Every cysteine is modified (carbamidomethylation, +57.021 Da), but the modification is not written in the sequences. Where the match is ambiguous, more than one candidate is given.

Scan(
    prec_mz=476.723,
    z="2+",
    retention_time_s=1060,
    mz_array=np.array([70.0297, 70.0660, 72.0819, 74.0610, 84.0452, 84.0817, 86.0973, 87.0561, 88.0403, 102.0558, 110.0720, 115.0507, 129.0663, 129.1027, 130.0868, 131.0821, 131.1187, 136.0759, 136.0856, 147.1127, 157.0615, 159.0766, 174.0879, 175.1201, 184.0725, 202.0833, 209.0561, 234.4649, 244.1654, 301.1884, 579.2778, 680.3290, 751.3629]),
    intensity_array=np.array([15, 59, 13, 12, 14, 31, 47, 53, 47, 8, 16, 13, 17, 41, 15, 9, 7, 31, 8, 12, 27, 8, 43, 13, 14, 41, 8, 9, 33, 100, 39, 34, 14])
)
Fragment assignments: {"147.11": "y1 +K", "244.17": "y2 +P", "301.19": "y3 +G", "579.28": "y5 +YN[Deamidated]", "680.33": "y6 +T", "751.36": "y7 +A", "202.08": "b2 +NS", "129.10": "y1-H2O", "130.09": "y1-NH3", "184.07": "b2-H2O", "87.06": "a1", "174.09": "a2", "131.08": "SA-CO internal", "159.08": "SA internal", "70.07": "imm(P)", "74.06": "imm(T)", "84.08": "imm(K-NH3)", "136.08": "imm(Y)"}
Top hit: NSATYN[Deamidated]GPK
Match confidence: 0.98
Modifications: deamidation on N6
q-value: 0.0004
Observed mass: 951.431 Da

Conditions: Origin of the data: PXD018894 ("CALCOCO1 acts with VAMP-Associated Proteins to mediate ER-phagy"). The biological material was derived from Homo sapiens. The peptides come from proteins digested with trypsin. MS instrument: Q Exactive | fragmentation: HCD.